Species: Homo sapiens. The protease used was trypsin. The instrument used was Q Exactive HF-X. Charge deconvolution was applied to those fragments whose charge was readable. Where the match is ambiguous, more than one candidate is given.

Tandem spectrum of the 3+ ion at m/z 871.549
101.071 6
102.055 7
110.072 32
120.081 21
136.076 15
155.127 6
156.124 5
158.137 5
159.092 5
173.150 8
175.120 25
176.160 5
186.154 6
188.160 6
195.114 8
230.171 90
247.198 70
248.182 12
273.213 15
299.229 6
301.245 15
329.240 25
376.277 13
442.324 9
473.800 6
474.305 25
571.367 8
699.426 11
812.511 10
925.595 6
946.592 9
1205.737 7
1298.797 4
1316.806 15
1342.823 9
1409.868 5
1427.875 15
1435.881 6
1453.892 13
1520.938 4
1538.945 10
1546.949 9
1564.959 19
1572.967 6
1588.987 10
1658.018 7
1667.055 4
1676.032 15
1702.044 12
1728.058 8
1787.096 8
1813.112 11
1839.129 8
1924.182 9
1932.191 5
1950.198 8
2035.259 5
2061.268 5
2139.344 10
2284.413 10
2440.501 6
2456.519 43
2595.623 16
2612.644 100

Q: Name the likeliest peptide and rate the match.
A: [TMT6plex]-VIEQLLVGLK[TMT6plex]DK[TMT6plex]DTVVR [very high, 99%]

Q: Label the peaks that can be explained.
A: 101.071 -> imm(Q), 102.055 -> imm(E), 175.120 -> y1+, 230.171 -> tag ion, 301.245 -> a1+, 329.240 -> b1+, 442.324 -> b2+, 473.800 -> y6++, 474.305 -> y4+, 571.367 -> b3+, 699.426 -> b4+, 812.511 -> b5+, 925.595 -> b6+, 946.592 -> y6+, 1588.987 -> y10+, 1667.055 -> b11+, 2139.344 -> b13+, 2284.413 -> y16+, 2612.644 -> precursor+